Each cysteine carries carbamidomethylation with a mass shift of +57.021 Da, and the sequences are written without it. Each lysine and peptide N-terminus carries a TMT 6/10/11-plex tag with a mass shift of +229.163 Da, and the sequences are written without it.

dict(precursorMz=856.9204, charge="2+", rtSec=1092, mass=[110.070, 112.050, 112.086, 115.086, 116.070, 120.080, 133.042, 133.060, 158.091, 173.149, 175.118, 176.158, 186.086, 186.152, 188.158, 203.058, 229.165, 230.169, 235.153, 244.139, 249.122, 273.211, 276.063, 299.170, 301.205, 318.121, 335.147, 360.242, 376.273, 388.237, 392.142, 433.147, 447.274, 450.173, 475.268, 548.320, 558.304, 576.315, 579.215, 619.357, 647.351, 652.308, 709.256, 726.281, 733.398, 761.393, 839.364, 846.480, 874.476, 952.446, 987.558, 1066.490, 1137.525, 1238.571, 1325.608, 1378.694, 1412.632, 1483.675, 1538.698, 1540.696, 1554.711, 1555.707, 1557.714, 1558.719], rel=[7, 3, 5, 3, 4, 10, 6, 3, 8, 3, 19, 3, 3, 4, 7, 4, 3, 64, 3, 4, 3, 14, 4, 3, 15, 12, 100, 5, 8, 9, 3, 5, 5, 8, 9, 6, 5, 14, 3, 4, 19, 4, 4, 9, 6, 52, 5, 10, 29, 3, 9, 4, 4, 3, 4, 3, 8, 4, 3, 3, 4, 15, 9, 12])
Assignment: ASSTANLIFEDCR
Probability: 99%
PTMs: only the fixed ones
Chemical formula: C69[13C]4H118N19[15N]O25S
Error: -8.2 ppm
Bonds covered: 12 of 12
Neutral mass: 1711.826 Da
Order taken from the database: none
Annotated peaks: 112.09 [imm(R-NH3)], 120.08 [imm(F)], 133.04 [imm(C(cam))], 158.09 [y1-NH3], 175.12 [y1], 186.09 [int(AN)], 230.17 [tag ion], 273.21 [a1], 276.06 [int(DC)], 299.17 [int(ANL)], 301.21 [b1], 318.12 [y2-NH3], 335.15 [y2], 360.24 [a2], 388.24 [b2], 392.14 [int(FED)], 433.15 [y3-NH3], 447.27 [a3], 450.17 [y3], 475.27 [b3], 548.32 [a4], 558.30 [b4-H2O], 576.32 [b4], 579.22 [y4], 619.36 [a5], 647.35 [b5], 709.26 [y5-NH3], 726.28 [y5], 733.40 [a6], 761.39 [b6], 839.36 [y6], 846.48 [a7], 874.48 [b7], 952.45 [y7], 987.56 [b8], 1066.49 [y8], 1137.53 [y9], 1238.57 [y10], 1325.61 [y11], 1378.69 [b11], 1412.63 [y12]

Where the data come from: Peptides were generated by digestion with trypsin. For these spectra the fragmentation method was HCD.